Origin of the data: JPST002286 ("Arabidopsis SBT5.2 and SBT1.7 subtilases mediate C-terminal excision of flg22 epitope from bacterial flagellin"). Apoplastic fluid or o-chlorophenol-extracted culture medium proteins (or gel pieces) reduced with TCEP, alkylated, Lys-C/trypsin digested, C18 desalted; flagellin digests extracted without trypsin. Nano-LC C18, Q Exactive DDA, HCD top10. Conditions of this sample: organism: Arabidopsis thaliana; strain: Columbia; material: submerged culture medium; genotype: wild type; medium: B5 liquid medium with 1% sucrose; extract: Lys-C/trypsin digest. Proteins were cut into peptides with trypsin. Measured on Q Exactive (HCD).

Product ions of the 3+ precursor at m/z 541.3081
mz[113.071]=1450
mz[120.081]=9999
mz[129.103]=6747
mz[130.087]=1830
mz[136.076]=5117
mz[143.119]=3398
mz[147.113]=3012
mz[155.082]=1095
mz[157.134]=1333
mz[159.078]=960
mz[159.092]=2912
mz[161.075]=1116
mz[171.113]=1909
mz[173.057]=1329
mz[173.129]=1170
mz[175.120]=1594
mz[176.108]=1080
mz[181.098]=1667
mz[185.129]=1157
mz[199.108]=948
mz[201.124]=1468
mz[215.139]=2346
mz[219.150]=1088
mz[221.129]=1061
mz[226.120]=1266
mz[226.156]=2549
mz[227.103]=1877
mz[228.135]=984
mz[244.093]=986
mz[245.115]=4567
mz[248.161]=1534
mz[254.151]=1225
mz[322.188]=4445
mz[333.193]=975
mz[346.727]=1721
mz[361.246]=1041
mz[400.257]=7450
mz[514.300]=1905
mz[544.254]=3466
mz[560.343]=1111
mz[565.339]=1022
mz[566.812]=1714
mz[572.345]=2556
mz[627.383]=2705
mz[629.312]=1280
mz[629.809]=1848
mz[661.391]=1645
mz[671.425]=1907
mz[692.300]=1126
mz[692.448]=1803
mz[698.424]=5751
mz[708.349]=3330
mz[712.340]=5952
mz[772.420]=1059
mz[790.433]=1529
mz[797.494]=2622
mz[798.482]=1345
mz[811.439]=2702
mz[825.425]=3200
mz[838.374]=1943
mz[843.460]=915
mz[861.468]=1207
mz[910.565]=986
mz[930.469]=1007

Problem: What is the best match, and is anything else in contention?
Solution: KWNDPAIVALNPGVK (0.99)

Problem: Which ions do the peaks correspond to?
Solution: 129.103 y1-H2O; 130.087 y1-NH3; 147.113 y1; 159.092 imm W; 254.151 internal-PGV; 400.257 y4; 514.300 y5; 544.254 b4; 627.383 y6; 698.424 y7; 712.340 b6; 797.494 y8; 825.425 b7; 910.565 y9

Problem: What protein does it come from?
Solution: Phosphate-binding protein PstS (pstS, Q880A3, Pseudomonas syringae), residues 135 to 149.